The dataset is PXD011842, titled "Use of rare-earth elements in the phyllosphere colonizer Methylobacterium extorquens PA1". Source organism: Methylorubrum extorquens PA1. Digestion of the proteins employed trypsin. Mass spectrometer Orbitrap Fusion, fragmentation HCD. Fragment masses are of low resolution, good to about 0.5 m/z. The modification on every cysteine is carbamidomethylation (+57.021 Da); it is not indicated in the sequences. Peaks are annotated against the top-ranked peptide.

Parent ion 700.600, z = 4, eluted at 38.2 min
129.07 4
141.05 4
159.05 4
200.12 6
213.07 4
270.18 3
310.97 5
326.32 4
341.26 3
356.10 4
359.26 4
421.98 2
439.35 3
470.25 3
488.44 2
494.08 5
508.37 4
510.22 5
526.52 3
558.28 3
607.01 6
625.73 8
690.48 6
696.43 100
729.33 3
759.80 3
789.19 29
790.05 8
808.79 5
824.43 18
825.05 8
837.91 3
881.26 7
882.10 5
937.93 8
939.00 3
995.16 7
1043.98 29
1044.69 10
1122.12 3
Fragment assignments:
y13+++ 494.08
y14++ +P 789.19
y15++ +A 824.43
y17++ +LL 937.93
y17+++ 625.73
y18++ +D 995.16
y19++ +P 1043.98
b2 +GT 159.05
b4 +EA 359.26
b6 +QA 558.28
b2-H2O 141.05
b3-H2O 270.18
b4-H2O 341.26
Potential peptides:
1. GTEAQAGVPDLLAPHSESTQSTHRPGR (99%)
PTMs: none
Formula: C116H187N39O42
Intensity explained: 36%
Cleavages seen: 9 of 26
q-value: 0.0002
Observed mass: 2798.371 Da